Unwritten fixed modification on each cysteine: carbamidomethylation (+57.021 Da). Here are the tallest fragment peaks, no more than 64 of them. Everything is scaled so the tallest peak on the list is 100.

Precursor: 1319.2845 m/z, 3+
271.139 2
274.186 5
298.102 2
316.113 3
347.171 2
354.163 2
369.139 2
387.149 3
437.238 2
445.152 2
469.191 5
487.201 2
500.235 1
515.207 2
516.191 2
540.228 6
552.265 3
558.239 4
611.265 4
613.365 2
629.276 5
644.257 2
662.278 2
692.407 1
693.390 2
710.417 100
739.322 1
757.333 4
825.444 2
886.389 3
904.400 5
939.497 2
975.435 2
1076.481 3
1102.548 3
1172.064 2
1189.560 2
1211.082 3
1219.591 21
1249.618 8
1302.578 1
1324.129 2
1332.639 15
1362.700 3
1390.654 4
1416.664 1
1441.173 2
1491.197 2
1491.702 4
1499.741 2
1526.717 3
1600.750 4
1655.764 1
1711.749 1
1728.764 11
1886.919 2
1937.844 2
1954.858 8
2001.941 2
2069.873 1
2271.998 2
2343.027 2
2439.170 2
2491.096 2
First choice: EIEDAAQFATTDPEPPLEDLCNHIFYNDPPLEVR (very strong)
Monoisotopic mass: 3954.8258 Da; Error: +1.5 ppm; Share of listed intensity explained: 81%; Bonds covered: 19 of 33; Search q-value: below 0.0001; Protein: Pyruvate dehydrogenase E1 component subunit alpha (pdha1a, A0A671TQF2); Protein positions: 358-391
Fragment matches: int(AAQ) = 271.139, y(2) = 274.186, int(EDA-H2O) = 298.102, int(EDA) = 316.113, int(AQF) = 347.171, b(3)-H2O = 354.163, int(EDAA) = 387.149, int(EPPL) = 437.238, b(4)-H2O = 469.191, b(4) = 487.201, b(5)-H2O = 540.228, int(PPLED) = 552.265, b(5) = 558.239, b(6)-H2O = 611.265, y(5) = 613.365, b(6) = 629.276, y(6)-H2O = 692.407, y(6)-NH3 = 693.390, y(6) = 710.417, b(7)-H2O = 739.322, b(7) = 757.333, y(7) = 825.444, b(8)-H2O = 886.389, b(8) = 904.400, b(9) = 975.435, b(10) = 1076.481, y(9) = 1102.548, y(20)-NH3^2+ = 1211.082, y(20)^2+ = 1219.591, y(10) = 1249.618, y(22)-NH3^2+ = 1324.129, y(22)^2+ = 1332.639, y(11) = 1362.700, y(25)^2+ = 1491.197, y(25)^2+ M+1 = 1491.702, y(26)^2+ = 1526.717, y(28)-NH3^2+ = 1655.764, b(30)-H2O^2+ = 1711.749, y(15) = 1886.919, b(18)-NH3 = 1937.844, y(16) = 2001.941, b(21) = 2343.027

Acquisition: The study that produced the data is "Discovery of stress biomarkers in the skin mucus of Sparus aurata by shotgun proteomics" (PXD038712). Organism of origin: Sparus aurata. The peptides come from proteins digested with trypsin. Instrument: Q Exactive.